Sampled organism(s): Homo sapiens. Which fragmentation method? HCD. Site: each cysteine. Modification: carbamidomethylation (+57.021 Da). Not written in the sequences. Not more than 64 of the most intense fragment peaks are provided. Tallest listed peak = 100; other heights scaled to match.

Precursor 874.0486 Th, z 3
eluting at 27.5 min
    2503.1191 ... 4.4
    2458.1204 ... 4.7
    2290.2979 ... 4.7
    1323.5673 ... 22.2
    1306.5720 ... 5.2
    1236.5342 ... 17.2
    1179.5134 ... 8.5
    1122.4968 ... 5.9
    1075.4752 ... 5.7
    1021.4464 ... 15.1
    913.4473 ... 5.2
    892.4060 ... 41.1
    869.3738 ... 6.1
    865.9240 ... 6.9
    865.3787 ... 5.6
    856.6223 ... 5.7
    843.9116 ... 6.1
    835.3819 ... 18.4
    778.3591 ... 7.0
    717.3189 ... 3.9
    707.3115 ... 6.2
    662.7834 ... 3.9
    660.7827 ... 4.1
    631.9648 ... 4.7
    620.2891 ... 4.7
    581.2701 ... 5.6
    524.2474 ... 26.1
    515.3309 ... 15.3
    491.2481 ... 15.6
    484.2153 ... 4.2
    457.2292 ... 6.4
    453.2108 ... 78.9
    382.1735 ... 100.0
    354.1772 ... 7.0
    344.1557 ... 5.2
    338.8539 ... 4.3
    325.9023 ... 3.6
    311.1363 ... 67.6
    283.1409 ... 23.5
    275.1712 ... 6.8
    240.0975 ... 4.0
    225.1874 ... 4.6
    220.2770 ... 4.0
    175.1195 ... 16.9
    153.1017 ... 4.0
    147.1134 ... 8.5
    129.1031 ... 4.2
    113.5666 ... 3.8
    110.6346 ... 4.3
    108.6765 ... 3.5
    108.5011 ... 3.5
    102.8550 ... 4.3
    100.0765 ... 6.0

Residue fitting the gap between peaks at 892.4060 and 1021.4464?
Gap 129.0404: glutamate (E), residue mass 129.0426.

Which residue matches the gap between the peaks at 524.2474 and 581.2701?
The interval measures 57.0227 and matches glycine (G), residue mass 57.0215.

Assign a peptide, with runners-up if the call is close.
  (pyro)-QGAAAAAGSGAGTGGGTASGGTEGGSAESEGAK - 0.99

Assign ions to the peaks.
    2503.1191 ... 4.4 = ?
    2458.1204 ... 4.7 = ?
    2290.2979 ... 4.7 = ?
    1323.5673 ... 22.2 = y15
    1306.5720 ... 5.2 = ?
    1236.5342 ... 17.2 = y14
    1179.5134 ... 8.5 = y13
    1122.4968 ... 5.9 = y12
    1075.4752 ... 5.7 = y27-H2O²⁺
    1021.4464 ... 15.1 = y11
    913.4473 ... 5.2 = ?
    892.4060 ... 41.1 = y10
    869.3738 ... 6.1 = ?
    865.9240 ... 6.9 = ?
    865.3787 ... 5.6 = ?
    856.6223 ... 5.7 = ?
    843.9116 ... 6.1 = ?
    835.3819 ... 18.4 = y9
    778.3591 ... 7.0 = y8
    717.3189 ... 3.9 = ?
    707.3115 ... 6.2 = b10-H2O
    662.7834 ... 3.9 = ?
    660.7827 ... 4.1 = ?
    631.9648 ... 4.7 = ?
    620.2891 ... 4.7 = y6
    581.2701 ... 5.6 = b8
    524.2474 ... 26.1 = b7
    515.3309 ... 15.3 = ?
    491.2481 ... 15.6 = y5
    484.2153 ... 4.2 = ?
    457.2292 ... 6.4 = ?
    453.2108 ... 78.9 = b6
    382.1735 ... 100.0 = b5
    354.1772 ... 7.0 = a5
    344.1557 ... 5.2 = ?
    338.8539 ... 4.3 = ?
    325.9023 ... 3.6 = ?
    311.1363 ... 67.6 = b4
    283.1409 ... 23.5 = a4
    275.1712 ... 6.8 = y3
    240.0975 ... 4.0 = b3
    225.1874 ... 4.6 = ?
    220.2770 ... 4.0 = ?
    175.1195 ... 16.9 = ?
    153.1017 ... 4.0 = ?
    147.1134 ... 8.5 = y1
    129.1031 ... 4.2 = y1-H2O
    113.5666 ... 3.8 = ?
    110.6346 ... 4.3 = ?
    108.6765 ... 3.5 = ?
    108.5011 ... 3.5 = ?
    102.8550 ... 4.3 = ?
    100.0765 ... 6.0 = ?

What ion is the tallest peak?
Identity of m/z 382.1735: b5 - the first 5 residues (QGAAA), charge 1+.

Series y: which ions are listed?
y1, y3, y5, y6, y8, y9, y10, y11, y12, y13, y14 and y15.

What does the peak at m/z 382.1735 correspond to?
Assignment for m/z 382.1735: b5, i.e. the first 5 residues (QGAAA), charge 1+.

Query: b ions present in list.
b3, b4, b5, b6, b7 and b8.